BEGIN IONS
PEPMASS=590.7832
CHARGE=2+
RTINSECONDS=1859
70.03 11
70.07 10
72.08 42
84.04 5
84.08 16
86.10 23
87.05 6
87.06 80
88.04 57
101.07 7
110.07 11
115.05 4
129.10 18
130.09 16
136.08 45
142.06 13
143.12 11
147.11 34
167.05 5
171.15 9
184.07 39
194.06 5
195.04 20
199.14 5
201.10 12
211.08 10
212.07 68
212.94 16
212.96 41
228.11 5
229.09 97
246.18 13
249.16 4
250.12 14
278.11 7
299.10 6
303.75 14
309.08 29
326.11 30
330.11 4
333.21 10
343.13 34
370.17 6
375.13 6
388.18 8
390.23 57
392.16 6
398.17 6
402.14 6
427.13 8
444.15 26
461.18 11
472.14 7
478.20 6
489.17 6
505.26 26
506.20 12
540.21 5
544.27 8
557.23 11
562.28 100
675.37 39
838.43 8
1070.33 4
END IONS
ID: NNNYLGN[+0.9840]GSVK
Match confidence: 0.99
Other possibilities: nothing close
Calculated monoisotopic mass: 1179.5520 Da
Mass error: -0.1 ppm
Intensity explained: 65%
Bonds covered: 9 of 10
Protein: Gram-positive cocci surface proteins LPxTG domain-containing protein (R53137_KAKDMLNK_01483, A0ABM9N162)
Observed mass: 1179.552 Da
Peak assignments: 72.08 Imm-V, 84.08 Imm-K-NH3, 86.10 Imm-L/I, 87.06 a1+, 129.10 y1-H2O+, 130.09 y1-NH3+, 136.08 Imm-Y, 147.11 y1+, 201.10 a2+, 211.08 b2-H2O+, 212.07 b2-NH3+, 229.09 b2+, 246.18 y2+, 250.12 internal NY-CO, 278.11 internal NY, 326.11 b3-NH3+, 333.21 y3+, 343.13 b3+, 390.23 y4+, 392.16 internal NNY, 478.20 a4+, 489.17 b4-NH3+, 505.26 y5+, 506.20 b4+, 544.27 y6-H2O+, 562.28 y6+, 675.37 y7+, 838.43 y8+

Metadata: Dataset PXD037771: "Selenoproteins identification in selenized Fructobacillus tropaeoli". The biological source of the sample is Fructobacillus tropaeoli. The peptides result from digestion with trypsin. Instrument = Q Exactive HF; fragmentation = HCD.